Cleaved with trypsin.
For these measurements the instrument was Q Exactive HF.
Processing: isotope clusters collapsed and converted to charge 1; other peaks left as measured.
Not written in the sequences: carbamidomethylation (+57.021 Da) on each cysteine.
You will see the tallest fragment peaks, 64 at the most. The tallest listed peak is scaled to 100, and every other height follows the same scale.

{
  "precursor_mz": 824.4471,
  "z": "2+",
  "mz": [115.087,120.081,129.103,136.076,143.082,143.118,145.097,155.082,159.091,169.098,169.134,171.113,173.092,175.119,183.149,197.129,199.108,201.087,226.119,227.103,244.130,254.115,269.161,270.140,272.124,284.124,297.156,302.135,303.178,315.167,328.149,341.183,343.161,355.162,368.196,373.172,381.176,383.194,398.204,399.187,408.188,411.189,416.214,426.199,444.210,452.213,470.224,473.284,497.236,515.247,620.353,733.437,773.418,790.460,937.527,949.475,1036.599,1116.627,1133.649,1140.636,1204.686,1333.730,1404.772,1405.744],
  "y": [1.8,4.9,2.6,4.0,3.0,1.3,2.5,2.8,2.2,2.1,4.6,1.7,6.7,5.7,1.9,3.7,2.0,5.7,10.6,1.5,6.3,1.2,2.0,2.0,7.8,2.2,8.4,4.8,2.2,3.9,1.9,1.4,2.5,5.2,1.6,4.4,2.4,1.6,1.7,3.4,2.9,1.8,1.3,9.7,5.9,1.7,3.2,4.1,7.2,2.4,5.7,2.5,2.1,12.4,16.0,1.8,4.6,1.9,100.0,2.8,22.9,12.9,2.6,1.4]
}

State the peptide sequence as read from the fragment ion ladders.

Converting the precursor at m/z 824.4471 (2+) to neutral mass gives 1646.880 Da.

Starting from water plus a proton (19.018), the y series reads from the C-terminus:
y1 175.119: +156.101 = R
y2 303.178: +128.059 = Q
y4 473.284: +170.106 = tentatively A + V, or G + L/I, order unknown
y5 620.353: +147.069 = F
y6 733.437: +113.084 = L/I
y7 790.460: +57.023 = G
y8 937.527: +147.067 = F
y9 1036.599: +99.072 = V
y10 1133.649: +97.050 = P
y11 1204.686: +71.037 = A
y12 1333.730: +129.044 = E
y13 1404.772: +71.042 = A
Remainder from the last y ion to MH+: 243.11 = tentatively D + K, or G + W, or R + S, order unknown

Starting from a proton (1.007), the b series reads from the N-terminus:
b2 143.082: +142.075 = a mass that would fit A + A
b3 244.130: +101.048 = T
b4 315.167: +71.037 = A
b5 444.210: +129.043 = E
b6 515.247: +71.037 = A

Partial sequence: [142.075]TAEAPVFGLF[170.106]QR. Read L as L or I.

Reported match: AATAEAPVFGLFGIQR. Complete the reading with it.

142.075 = AA (calculated 142.074)
170.106 = GI (calculated 170.106)
Total: 1646.878 Da calculated, 1646.880 Da from the precursor.

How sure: 99%
What each peak is: 1133.65 (y10), 1204.69 (y11), 937.53 (y8), 1333.73 (y12), 790.46 (y7), 226.12 (b3-H2O), 426.20 (b5-H2O), 297.16 (b4-H2O), 272.12 (int(AEA)), 497.24 (b6-H2O), 173.09 (int(AT)), 244.13 (b3), 444.21 (b5), 175.12 (y1), 201.09 (int(AE)), 620.35 (y5), 120.08 (imm(F)), 302.14 (int(TAE)), 1036.60 (y9), 169.13 (int(PV-CO)), 373.17 (int(ATAE)), 473.28 (y4), 315.17 (b4), 197.13 (int(PV)), 143.08 (b2), 155.08 (int(AT-H2O)), 1404.77 (y13), 145.10 (int(AT-CO)), 733.44 (y6), 515.25 (b6), 284.12 (int(TAE-H2O)), 303.18 (y2), 169.10 (int(AP)), 1116.63 (y10-NH3), 115.09 (a2), 171.11 (int(GL)), 416.21 (a5), 143.12 (int(GL-CO)), 254.12 (int(AEA-H2O))